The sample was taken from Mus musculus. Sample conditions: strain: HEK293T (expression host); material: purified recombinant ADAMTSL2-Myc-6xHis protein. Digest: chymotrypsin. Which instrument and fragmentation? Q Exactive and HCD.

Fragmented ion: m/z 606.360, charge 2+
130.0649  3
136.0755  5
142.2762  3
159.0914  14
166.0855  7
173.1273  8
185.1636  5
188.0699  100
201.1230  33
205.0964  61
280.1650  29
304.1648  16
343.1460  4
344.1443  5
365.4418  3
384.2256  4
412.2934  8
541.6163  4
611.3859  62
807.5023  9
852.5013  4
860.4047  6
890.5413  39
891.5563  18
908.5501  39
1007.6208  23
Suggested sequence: KVAIAGAPVTVW [strong, 90%]
Modifications: none | Chemical formula: C58H94N14O14 | Calculated monoisotopic mass: 1210.7074 Da | Explained intensity: 61% | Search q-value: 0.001 | Order not fixed by the main ion series: K1-I4, A5-A7, P8-V9
Ion assignments: 205.0964 y1; 304.1648 y2; 412.2934 b4; 611.3859 b7; 807.5023 b9; 908.5501 b10; 1007.6208 b11; 890.5413 b10-H2O; 173.1273 VT-CO internal; 201.1230 VT internal; 159.0914 imm(W)